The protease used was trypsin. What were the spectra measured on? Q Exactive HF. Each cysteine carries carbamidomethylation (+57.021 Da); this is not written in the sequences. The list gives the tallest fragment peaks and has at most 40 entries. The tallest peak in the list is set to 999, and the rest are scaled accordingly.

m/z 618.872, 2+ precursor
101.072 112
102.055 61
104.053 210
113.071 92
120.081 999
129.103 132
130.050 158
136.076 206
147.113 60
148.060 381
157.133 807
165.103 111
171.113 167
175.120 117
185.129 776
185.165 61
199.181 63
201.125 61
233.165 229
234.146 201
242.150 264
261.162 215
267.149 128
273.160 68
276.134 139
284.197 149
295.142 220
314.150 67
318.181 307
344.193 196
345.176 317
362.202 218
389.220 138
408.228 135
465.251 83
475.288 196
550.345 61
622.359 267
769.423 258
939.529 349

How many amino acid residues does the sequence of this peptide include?
It contains 11 residues.

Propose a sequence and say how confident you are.
IAIGLFFLQSK
ID confidence: 99%
Other candidates: n/a

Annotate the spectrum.
101.072: immonium Q; 120.081: immonium F; 129.103: y1-H2O; 147.113: y1; 157.133: a2; 171.113: internal IG; 185.129: b2; 233.165: internal LF-CO; 234.146: y2; 242.150: internal LQ; 261.162: internal LF; 267.149: internal FF-CO; 284.197: internal IGL; 295.142: internal FF; 318.181: internal GLF; 344.193: y3-H2O; 345.176: y3-NH3; 362.202: y3; 389.220: internal FLQ; 408.228: internal LFF; 465.251: internal GLFF; 475.288: y4; 622.359: y5; 769.423: y6; 939.529: y8

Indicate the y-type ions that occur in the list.
y1, y2, y3, y4, y5, y6 and y8.

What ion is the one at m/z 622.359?
At m/z 622.359: y5, corresponding to the last 5 residues (FLQSK), charge 1+.

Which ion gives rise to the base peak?
m/z: 120.081 | Ion: immonium F | Description: the immonium ion of phenylalanine